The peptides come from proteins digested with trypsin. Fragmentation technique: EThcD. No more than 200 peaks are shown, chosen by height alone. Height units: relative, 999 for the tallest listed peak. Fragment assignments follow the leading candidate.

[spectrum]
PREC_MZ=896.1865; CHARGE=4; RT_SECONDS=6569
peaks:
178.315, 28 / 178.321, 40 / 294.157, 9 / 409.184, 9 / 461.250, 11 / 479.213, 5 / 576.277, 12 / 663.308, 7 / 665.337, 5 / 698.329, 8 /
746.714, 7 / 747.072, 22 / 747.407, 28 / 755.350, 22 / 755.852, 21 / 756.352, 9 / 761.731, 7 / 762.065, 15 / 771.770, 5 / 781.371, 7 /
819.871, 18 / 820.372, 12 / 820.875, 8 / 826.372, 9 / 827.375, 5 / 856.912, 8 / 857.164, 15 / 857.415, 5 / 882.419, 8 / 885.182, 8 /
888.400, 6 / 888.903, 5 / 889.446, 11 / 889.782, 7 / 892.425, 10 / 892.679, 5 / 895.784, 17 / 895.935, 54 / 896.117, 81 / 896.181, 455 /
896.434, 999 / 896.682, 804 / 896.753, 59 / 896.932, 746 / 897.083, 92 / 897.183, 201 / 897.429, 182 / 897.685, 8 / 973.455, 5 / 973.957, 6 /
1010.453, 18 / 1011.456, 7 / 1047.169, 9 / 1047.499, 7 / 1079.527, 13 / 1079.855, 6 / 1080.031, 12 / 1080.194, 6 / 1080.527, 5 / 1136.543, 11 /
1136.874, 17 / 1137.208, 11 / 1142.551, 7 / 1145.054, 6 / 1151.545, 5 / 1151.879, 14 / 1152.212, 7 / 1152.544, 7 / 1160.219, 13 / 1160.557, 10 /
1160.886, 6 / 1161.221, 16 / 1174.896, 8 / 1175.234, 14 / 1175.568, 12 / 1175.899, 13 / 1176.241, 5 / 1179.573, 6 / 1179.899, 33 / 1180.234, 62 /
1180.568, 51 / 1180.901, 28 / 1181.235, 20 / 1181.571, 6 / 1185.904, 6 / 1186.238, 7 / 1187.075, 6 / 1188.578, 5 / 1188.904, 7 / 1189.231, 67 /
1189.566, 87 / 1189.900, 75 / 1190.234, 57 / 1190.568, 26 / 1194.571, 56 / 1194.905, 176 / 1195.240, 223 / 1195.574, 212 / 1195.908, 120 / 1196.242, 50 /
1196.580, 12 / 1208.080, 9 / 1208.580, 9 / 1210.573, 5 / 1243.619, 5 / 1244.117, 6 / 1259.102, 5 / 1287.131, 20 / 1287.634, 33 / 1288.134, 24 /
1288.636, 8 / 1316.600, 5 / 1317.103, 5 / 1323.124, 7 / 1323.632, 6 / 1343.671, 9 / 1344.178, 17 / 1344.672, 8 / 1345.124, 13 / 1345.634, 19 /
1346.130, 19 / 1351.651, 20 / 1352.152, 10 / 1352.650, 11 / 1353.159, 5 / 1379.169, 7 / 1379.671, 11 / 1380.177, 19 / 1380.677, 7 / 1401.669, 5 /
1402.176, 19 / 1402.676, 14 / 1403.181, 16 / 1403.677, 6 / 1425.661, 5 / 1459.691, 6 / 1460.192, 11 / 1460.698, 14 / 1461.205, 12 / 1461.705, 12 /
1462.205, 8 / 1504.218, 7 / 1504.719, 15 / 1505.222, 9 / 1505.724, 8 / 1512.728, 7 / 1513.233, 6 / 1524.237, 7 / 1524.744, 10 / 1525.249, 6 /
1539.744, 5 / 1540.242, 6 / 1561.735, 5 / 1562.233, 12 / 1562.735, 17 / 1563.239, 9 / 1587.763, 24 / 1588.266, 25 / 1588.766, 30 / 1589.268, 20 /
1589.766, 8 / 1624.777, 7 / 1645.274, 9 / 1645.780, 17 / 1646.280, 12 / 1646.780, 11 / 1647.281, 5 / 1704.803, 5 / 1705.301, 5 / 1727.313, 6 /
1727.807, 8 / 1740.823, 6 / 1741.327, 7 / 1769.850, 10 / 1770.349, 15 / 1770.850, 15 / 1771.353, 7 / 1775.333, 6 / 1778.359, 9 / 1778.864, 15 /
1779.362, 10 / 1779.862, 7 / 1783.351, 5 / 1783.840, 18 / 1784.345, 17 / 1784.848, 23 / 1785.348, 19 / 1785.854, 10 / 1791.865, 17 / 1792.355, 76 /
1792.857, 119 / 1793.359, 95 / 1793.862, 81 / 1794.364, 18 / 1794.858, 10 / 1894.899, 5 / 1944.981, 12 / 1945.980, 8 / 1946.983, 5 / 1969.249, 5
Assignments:
parent++++ iso1 896.434
parent++++ iso2 896.682
parent++++ iso3 896.932
parent++++ 896.181
parent+++ iso2 1195.240
parent+++ iso3 1195.574
y7 897.429
parent+++ iso1 1194.905
parent+++ 1194.571
c23++ iso1 1287.634
c28++ iso2 1588.766
c28++ iso1 1588.266
c28++ 1587.763
c23++ iso2 1288.134
z13++ 755.350
z13++ iso1 755.852
c23++ 1287.131
c28++ iso3 1589.268
c24++ 1351.651
c25++ 1402.176
z24++ iso2 1380.177
z8 1010.453
z14++ 819.871
c29++ iso1 1645.780
z27++ iso2 1562.735
z29+++ iso1 1136.874
z30+++ iso3 1161.221
c25++ iso2 1403.181
z26++ iso1 1504.719
c25++ iso1 1402.676
c26++ iso2 1460.698
z19++ 1079.527
z30+++ 1160.219
c5 576.277
c26++ iso3 1461.205
z14++ iso1 820.372
z27++ iso1 1562.233
c29++ iso2 1646.280
z19++ iso1 1080.031
c17 1944.981
c26++ iso1 1460.192
z24++ iso1 1379.671
z29+++ iso2 1137.208
z29+++ 1136.543
c29++ iso3 1646.780
c24++ iso2 1352.650
c4 461.250
z30+++ iso1 1160.557
c24++ iso1 1352.152
z26++ iso2 1505.222
c29++ 1645.274
c7 826.372
z13++ iso2 756.352
z21++ 1208.080
z21++ iso1 1208.580
z2 294.157
z27++ iso3 1563.239
z3 409.184
c23++ iso3 1288.636
z14++ iso2 820.875
z7+H 882.419
z26++ iso3 1505.724
c17 iso1 1945.980
z12++ 698.329
z26++ 1504.218
b10 iso1 1152.544
z24++ iso3 1380.677
z8+H 1011.456
z6+H 781.371
z24++ 1379.169
c6 663.308
c22++ iso1 1244.117
z30+++ iso2 1160.886
c26++ 1459.691
z17++ iso1 973.957
c25++ iso3 1403.677
z15++ 888.400
int. DSYL 479.213
b10 1151.545
z10 1210.573
z15++ iso1 888.903
c12 1425.661
z5 665.337
z27++ 1561.735
c7 iso1 827.375
z17++ 973.455
c24++ iso3 1353.159
c17 iso2 1946.983
c22++ 1243.619
z19++ iso2 1080.527
Match: SAWVDSYLQTQELVGIHENQGISETDKQDYK (confidence 99%)
Formula: C156H237N41O56 | Theoretical neutral mass: 3580.6958 Da | Explained intensity: 66% | Cleavages seen: 21 of 30 | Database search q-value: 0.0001 | Order not shown by the fragments: W3-V4, L8-T10, Q11-E12, L13-V14, G15-I16, Q20-G21, K27-Q28, Y30-K31